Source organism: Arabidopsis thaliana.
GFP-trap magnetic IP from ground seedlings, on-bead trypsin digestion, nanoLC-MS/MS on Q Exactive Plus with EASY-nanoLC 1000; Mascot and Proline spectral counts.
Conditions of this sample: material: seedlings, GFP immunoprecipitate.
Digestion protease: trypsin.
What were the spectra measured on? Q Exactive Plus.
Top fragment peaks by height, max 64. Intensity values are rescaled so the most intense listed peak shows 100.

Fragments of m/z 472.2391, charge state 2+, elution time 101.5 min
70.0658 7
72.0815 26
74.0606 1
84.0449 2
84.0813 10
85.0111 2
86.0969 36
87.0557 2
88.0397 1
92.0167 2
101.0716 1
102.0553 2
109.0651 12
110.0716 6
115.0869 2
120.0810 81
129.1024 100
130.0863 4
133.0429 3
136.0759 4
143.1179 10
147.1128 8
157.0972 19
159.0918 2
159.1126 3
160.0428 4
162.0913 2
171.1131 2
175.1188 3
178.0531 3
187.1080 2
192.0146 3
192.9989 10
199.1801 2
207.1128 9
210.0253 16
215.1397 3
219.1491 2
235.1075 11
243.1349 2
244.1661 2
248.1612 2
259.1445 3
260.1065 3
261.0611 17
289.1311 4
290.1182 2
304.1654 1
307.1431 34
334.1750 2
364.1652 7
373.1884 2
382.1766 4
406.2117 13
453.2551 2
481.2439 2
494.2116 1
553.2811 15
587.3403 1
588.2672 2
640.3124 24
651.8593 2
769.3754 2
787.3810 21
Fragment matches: y1 +K = 147.1128 | y2 +C(+57.02) = 307.1431 | y3 +V = 406.2117 | y4 +F = 553.2811 | y5 +S = 640.3124 | y6 +F = 787.3810 | b2 +GV = 157.0972 | b3 +F = 304.1654 | y1-NH3 = 130.0863 | y2-H2O = 289.1311 | y2-NH3 = 290.1182 | y6-H2O = 769.3754 | b4-H2O = 373.1884 | a2 = 129.1024 | internal FS-CO = 207.1128 | internal FS = 235.1075 | internal VC(+57.02) = 260.1065 | internal VFS = 334.1750 | internal FSF-H2O = 364.1652 | internal FSF = 382.1766 | internal VFSF = 481.2439 | immonium V = 72.0815 | immonium K-NH3 = 84.0813 | immonium F = 120.0810 | immonium C(cam) = 133.0429
Proposed peptide: GVFSFVC(+57.02)K
Match probability: 0.99
Close rivals: nothing close
PTMs: carbamidomethylation on C7
Share of listed intensity explained: 69%
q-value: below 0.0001
Measured neutral mass: 942.464 Da
Order not fixed by the main ion series: G1-V2